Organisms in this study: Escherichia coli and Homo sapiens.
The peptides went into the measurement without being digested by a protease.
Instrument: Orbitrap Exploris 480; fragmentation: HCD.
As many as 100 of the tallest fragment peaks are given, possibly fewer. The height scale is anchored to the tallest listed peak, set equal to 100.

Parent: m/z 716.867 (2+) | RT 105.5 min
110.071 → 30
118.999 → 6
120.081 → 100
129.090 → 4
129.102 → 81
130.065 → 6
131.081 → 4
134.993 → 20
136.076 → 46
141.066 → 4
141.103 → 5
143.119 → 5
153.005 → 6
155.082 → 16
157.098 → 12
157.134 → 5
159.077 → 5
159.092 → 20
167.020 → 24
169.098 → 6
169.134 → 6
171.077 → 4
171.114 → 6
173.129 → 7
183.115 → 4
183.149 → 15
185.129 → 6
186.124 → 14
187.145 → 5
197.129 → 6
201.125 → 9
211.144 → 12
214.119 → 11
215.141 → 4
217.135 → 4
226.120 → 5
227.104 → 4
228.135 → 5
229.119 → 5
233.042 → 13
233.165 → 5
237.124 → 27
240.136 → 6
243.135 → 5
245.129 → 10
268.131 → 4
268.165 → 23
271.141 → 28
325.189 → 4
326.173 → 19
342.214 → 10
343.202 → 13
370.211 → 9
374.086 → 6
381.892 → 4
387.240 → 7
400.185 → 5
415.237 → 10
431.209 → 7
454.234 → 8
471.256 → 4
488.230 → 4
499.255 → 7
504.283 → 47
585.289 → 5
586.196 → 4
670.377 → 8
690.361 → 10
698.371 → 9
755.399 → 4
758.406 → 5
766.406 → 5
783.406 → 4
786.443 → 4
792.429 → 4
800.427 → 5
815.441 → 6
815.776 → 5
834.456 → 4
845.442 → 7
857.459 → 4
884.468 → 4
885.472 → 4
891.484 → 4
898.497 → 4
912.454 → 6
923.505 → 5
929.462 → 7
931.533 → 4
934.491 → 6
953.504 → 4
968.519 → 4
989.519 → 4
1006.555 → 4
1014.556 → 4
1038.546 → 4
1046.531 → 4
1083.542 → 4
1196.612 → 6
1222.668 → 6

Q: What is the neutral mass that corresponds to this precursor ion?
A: Computed: 1431.719 Da. Method: (m/z − 1.00728) × 2.

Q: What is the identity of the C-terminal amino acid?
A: A, that is, alanine.

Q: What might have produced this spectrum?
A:
  GVNVEPFWPGLFA 99%

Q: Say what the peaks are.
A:
  237.12 y2
  504.28 y5
  690.36 y6
  934.49 y8
  157.10 b2
  271.14 b3
  370.21 b4
  499.26 b5
  929.46 b8
  1083.54 b10
  1196.61 b11
  129.10 a2
  342.21 a4
  471.26 a5
  268.17 internal-PGL
  326.17 internal-VEP
  415.24 internal-PGLF
  431.21 internal-PFW
  488.23 internal-FWPG
  698.37 internal-PFWPGL
  120.08 imm F
  159.09 imm W

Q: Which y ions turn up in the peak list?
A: y2, y5, y6 and y8.